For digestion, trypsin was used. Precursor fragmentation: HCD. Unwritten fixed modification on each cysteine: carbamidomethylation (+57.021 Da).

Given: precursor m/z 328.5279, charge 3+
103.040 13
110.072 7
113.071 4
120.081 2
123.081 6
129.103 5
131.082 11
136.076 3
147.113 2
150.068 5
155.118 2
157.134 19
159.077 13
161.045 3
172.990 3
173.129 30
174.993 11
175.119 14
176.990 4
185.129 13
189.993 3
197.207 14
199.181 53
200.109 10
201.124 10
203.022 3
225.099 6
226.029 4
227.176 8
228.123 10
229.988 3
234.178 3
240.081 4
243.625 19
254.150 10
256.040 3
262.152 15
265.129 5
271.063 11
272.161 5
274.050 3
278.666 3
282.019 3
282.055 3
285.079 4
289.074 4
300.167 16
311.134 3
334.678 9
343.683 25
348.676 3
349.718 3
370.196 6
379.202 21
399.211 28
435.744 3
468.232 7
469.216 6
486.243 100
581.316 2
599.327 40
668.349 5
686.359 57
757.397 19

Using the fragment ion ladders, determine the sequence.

Precursor (3+) at m/z 328.5279: neutral mass 982.562 Da.

y ladder, read from the C-terminal end, beginning with water plus a proton (19.018):
y1 175.119: +156.101 = R
y2 262.152: +87.033 = S
y3 399.211: +137.059 = H
y4 486.243: +87.032 = S
y5 599.327: +113.084 = L/I
y6 686.359: +87.032 = S
y7 757.397: +71.038 = A
MH+ minus the last y ion: 226.17 = a mass that would fit L/I + L/I

These steps get as far as [gap 226.17]ASLSHSR, leaving the gaps open. L is written for L/I.

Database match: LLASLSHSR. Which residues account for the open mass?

226.17 Da is LL, whose residues add up to 226.168.
Its calculated mass is 982.556 Da, and the precursor gives 982.562.

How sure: near certain, 99%
Matched peaks: 110.072 -> imm. H | 131.082 -> internal AS-CO | 157.134 -> internal LA-CO | 159.077 -> internal AS | 173.129 -> internal SL-CO | 175.119 -> y1+ | 185.129 -> internal LA | 199.181 -> a2+ | 200.109 -> y3++ | 201.124 -> internal SL | 225.099 -> internal SH | 227.176 -> b2+ | 243.625 -> y4++ | 254.150 -> internal LAS-H2O | 262.152 -> y2+ | 272.161 -> internal LAS | 300.167 -> y5++ | 334.678 -> y6-H2O++ | 343.683 -> y6++ | 370.196 -> y7-H2O++ | 379.202 -> y7++ | 399.211 -> y3+ | 435.744 -> y8++ | 468.232 -> y4-H2O+ | 469.216 -> y4-NH3+ | 486.243 -> y4+ | 581.316 -> y5-H2O+ | 599.327 -> y5+ | 668.349 -> y6-H2O+ | 686.359 -> y6+ | 757.397 -> y7+